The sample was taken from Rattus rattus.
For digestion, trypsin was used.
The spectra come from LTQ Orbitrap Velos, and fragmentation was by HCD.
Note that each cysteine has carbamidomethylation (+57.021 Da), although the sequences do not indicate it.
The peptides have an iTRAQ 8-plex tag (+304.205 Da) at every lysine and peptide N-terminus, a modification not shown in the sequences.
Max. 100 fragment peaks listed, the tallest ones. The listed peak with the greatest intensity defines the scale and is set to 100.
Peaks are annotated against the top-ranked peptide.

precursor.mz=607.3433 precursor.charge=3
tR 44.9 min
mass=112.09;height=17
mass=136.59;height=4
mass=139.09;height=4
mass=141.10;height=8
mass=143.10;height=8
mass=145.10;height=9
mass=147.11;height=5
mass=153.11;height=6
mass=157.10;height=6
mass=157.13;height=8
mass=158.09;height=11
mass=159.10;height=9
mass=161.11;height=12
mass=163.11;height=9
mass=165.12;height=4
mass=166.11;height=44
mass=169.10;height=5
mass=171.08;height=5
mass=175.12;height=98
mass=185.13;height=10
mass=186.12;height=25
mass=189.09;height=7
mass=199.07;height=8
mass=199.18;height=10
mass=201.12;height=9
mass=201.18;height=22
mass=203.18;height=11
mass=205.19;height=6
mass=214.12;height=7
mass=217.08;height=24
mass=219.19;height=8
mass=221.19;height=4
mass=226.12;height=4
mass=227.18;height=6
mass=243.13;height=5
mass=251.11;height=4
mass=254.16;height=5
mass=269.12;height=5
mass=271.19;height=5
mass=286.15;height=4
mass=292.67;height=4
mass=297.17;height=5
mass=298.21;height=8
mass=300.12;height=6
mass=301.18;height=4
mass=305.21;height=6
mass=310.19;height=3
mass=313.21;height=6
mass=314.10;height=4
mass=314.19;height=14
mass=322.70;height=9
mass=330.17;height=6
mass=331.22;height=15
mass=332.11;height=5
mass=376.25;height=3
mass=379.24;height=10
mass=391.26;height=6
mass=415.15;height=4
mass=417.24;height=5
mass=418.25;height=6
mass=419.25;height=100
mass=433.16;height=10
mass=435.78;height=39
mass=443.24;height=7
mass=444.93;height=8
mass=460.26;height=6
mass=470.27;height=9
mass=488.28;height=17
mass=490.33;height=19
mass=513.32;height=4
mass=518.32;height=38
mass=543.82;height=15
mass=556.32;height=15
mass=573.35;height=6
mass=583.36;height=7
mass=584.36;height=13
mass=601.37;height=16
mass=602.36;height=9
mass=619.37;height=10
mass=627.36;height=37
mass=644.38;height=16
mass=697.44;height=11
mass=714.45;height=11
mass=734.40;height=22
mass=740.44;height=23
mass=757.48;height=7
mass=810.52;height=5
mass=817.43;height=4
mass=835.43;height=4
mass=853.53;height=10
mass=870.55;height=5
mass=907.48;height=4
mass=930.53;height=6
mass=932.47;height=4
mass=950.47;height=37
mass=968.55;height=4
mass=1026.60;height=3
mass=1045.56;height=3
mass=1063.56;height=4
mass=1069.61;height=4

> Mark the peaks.
112.09 → imm R-NH3
157.13 → internal LA-CO
158.09 → y1-NH3
166.11 → y2++
175.12 → y1
185.13 → internal LA
189.09 → internal TD-CO
199.07 → internal TD-H2O
199.18 → internal IL-CO
201.12 → internal VT
217.08 → internal TD
227.18 → internal IL
243.13 → internal LE
286.15 → internal ER
298.21 → internal ILA
305.21 → tag ion
313.21 → y2-H2O
314.10 → internal DTD-H2O
314.19 → y2-NH3
322.70 → y5++
330.17 → internal TDI
331.22 → y2
332.11 → internal DTD
379.24 → y6++
391.26 → a1
419.25 → b1
433.16 → internal TDTD
435.78 → y7++
443.24 → y3-NH3
460.26 → y3
470.27 → internal ALER
490.33 → a2
518.32 → b2
543.82 → y9++
556.32 → y4-NH3
573.35 → y4
601.37 → b3-H2O
602.36 → b3-H2O M+1
619.37 → b3
627.36 → y5-NH3
644.38 → y5
734.40 → b4
740.44 → y6-NH3
757.48 → y6
817.43 → b5-H2O
853.53 → y7-NH3
870.55 → y7
932.47 → b6-H2O
950.47 → b6
968.55 → y8-NH3
1045.56 → b7-H2O
1063.56 → b7
1069.61 → y9-NH3

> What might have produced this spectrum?
  NVTDTDILALERR	confident

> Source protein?
G protein-coupled receptor 89 (Predicted), isoform CRA_b (Gpr89b, A6K3A0, Rattus norvegicus), residues 187 to 199 (shared; other genes: 1).

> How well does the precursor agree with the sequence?
The calculated m/z comes out at 607.3442, for an error of -1.4 ppm.

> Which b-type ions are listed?
b1, b2, b3, b4, b6 and b7.

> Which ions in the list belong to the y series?
y1, y2, y3, y4, y5, y6, y7 and y9.